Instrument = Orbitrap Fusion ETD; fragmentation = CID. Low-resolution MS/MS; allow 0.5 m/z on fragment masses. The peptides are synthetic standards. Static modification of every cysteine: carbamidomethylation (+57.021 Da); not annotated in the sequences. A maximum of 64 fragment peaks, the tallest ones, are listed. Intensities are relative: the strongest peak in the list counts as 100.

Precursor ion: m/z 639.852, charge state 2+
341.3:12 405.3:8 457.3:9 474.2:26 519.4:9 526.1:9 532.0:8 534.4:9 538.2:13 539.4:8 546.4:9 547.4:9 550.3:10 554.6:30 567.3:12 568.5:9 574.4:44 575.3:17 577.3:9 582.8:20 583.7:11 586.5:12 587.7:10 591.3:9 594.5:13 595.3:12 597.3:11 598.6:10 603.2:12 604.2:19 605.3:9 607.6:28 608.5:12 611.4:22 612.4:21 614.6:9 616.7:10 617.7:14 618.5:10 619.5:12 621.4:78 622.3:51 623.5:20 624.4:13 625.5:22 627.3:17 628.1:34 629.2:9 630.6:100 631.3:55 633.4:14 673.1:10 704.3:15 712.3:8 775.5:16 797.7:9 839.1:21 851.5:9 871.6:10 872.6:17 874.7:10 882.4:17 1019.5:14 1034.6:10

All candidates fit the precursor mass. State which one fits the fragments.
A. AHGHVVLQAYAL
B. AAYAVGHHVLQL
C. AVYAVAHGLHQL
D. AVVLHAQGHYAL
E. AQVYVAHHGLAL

Candidate C. Matched b and y ions stand at 3 for A, 4 for B, 12 for C, 5 for D and 2 for E.

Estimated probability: 99%
Peaks accounted for:
y5 567.3
y6 +H 704.3
y7 +A 775.5
y10^2+ +YAV 554.6
b4 405.3
b7 +VAH 712.3
b9 +GL 882.4
b10 +H 1019.5
b11^2+ +Q 574.4
parent-H2O^2+ 630.6